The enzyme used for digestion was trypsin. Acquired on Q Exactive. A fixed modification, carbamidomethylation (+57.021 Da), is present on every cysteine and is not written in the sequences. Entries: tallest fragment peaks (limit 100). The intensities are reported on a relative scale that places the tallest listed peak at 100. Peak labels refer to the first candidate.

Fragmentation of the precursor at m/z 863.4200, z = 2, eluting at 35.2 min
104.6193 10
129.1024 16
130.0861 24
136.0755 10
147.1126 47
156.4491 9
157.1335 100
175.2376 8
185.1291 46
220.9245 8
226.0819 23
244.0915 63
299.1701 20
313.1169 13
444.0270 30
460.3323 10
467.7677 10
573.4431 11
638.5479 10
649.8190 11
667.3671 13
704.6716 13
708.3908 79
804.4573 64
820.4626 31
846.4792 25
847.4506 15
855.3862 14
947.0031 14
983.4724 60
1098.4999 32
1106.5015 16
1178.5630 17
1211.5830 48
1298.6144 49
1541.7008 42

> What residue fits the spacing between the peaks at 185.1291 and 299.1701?
A gap of 114.0410 fits asparagine (N), residue mass 114.0429.

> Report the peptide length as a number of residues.
The peptide is 15 residues long.

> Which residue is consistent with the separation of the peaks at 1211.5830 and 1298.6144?
Taking the difference yields 87.0314, in agreement with serine (S), residue mass 87.0320.

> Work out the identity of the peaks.
147.1126,y1+ +K
983.4724,y8+
1098.4999,y9+ +D
1211.5830,y10+ +L
1298.6144,y11+ +S
649.8190,y11++
1541.7008,y13+ +NE
185.1291,b2+ +AL
299.1701,b3+ +N
129.1024,y1-H2O+
130.0861,y1-NH3+
157.1335,a2+
226.0819,internal NE-H2O
244.0915,internal NE
136.0755,Imm-Y

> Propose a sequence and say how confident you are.
ALNESLDSSDREYVK, 0.99

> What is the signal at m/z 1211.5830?
It is y10+ at m/z 1211.5830: the last 10 residues (LDSSDREYVK), charge 1+.